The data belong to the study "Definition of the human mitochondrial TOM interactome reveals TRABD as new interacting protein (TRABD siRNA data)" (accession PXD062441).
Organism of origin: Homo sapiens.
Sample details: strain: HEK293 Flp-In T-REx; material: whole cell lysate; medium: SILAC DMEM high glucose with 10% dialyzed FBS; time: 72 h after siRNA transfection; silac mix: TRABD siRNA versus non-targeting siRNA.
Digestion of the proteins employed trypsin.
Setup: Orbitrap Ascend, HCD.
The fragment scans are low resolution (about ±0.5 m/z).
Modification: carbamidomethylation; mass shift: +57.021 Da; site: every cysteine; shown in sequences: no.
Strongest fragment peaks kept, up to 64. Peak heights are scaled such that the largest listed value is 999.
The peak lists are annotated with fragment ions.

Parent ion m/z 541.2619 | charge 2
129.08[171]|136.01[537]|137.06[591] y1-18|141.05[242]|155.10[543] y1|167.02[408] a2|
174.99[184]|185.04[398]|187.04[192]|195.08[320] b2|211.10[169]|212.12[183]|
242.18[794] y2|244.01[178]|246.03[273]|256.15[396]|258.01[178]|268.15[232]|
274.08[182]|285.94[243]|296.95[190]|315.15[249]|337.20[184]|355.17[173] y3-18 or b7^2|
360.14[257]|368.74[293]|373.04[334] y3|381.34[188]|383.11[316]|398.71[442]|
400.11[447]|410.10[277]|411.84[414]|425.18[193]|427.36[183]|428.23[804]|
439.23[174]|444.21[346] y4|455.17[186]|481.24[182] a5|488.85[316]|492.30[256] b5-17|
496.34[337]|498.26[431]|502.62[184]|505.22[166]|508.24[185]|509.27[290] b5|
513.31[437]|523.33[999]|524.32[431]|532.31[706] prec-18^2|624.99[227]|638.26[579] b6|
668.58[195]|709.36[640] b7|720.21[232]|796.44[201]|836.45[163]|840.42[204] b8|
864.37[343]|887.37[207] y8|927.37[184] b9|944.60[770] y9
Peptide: HGSNIEAMSK(+8)
Assignment confidence: 0.99
Calculated monoisotopic mass: 1080.5113 Da
Error: -1.9 ppm
Intensity explained: 36%
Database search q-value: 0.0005
Protein match: Acetyl-CoA acetyltransferase, cytosolic (ACAT2, Q9BWD1)
Organism: Homo sapiens
Neutral mass: 1080.509 Da
Stretches of unproven order: S3-I5